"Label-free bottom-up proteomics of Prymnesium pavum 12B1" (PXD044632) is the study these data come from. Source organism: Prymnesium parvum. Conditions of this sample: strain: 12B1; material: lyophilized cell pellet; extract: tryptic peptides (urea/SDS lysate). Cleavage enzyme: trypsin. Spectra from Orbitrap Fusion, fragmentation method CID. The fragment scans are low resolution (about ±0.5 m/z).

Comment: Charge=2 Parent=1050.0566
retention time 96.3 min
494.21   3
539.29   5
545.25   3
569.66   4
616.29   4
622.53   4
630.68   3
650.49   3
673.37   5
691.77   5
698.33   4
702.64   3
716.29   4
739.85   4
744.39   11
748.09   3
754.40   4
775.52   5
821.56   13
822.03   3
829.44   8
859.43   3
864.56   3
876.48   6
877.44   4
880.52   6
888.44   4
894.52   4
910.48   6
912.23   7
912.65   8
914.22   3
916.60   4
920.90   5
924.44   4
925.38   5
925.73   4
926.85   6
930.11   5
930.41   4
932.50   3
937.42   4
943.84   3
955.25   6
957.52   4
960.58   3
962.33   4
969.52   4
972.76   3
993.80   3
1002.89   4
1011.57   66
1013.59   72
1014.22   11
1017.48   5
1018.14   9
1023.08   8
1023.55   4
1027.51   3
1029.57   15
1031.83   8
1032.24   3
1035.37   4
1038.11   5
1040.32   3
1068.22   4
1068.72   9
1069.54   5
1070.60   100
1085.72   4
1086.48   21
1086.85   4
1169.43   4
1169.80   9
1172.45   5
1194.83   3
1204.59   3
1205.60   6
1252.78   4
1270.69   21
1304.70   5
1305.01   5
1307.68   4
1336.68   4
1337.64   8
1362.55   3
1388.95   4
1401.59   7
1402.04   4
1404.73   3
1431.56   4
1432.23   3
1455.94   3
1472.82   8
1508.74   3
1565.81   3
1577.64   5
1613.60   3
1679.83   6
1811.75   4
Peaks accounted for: 1070.60 [y10], 1013.59 [y9], 1011.57 [b10-H2O], 1086.48 [b11], 1270.69 [y12], 1029.57 [b10], 744.39 [y6], 1068.72 [b11-H2O], 1169.80 [y11], 1337.64 [b14-H2O], 912.65 [b9-H2O], 1472.82 [y14], 829.44 [b8], 1069.54 [b11-H2O isotope], 673.37 [y5], 930.41 [b9], 916.60 [y8], 698.33 [b7], 545.25 [y4]
Best match: VATEIIAMTVGPTAAQEQLR [very strong, 99%]
Mods: none
Chemical formula: C90H155N25O30S
Error: -5.0 ppm
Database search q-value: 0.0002
Source protein: Electron transfer flavoprotein subunit beta (AB1Y20_001528, A0AB34K805)
Protein's organism: Prymnesium parvum
Precursor neutral mass: 2098.099 Da